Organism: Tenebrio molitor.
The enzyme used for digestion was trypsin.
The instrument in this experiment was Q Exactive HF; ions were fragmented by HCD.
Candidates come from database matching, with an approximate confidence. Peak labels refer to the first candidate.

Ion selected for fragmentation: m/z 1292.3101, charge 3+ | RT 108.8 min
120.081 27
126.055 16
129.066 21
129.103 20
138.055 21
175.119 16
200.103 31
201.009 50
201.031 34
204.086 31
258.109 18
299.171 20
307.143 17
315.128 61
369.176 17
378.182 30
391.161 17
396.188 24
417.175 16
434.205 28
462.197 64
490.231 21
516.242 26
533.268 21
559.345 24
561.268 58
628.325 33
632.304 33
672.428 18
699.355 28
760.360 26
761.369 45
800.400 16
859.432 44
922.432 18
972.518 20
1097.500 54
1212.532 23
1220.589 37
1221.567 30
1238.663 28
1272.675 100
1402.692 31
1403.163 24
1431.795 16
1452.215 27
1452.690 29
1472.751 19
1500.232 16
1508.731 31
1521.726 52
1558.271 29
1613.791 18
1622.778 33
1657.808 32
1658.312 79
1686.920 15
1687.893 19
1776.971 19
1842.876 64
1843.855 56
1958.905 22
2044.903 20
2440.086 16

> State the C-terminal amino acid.
Lysine [K].

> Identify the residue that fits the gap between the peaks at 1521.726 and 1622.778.
gap=101.052; residue=threonine (T); residue mass=101.048

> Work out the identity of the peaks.
307.14 y2 +C[+57.0215]K | 378.18 y3 +A | 628.33 y5 +HI | 699.36 y6 +A | 800.40 y7 +T | 1097.50 y9 +C[+57.0215]H | 1212.53 y10 +D | 1521.73 y13 +PVL | 761.37 y13(2+) | 1622.78 y14 +T | 1842.88 y16 +GY | 2044.90 y18 +SN[+0.9840] | 1220.59 y22(2+) | 1402.69 y25(2+) +LNH | 1452.22 y26(2+) +V | 1508.73 y27(2+) +I | 1558.27 y28(2+) +V | 1657.81 y30(2+) +AQ | 129.07 b2 +GA | 200.10 b3 +A | 315.13 b4 +D | 462.20 b5 +F | 561.27 b6 +V | 632.30 b7 +A | 760.36 b8 +Q | 859.43 b9 +V | 972.52 b10 +I | 129.10 y1-H2O | 1500.23 y27-NH3(2+) | 1613.79 y29-NH3(2+) | 434.21 a5 | 533.27 a6 | 258.11 internal AAD | 299.17 internal VAQ | 120.08 imm(F) | 1658.31 y30(2+) isotope

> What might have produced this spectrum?
GAADFVAQVIVLNHPGQISN[+0.9840]GYTPVLDC[+57.0215]HTAHIAC[+57.0215]K
Probability: 0.85

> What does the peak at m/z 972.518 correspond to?
m/z 972.518 is labelled b10, which refers to the first 10 residues (GAADFVAQVI), charge 1+.

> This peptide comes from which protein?
Elongation factor 1-alpha (GEV33_003475, A0A8J6HPS7), residues 2120 to 2155.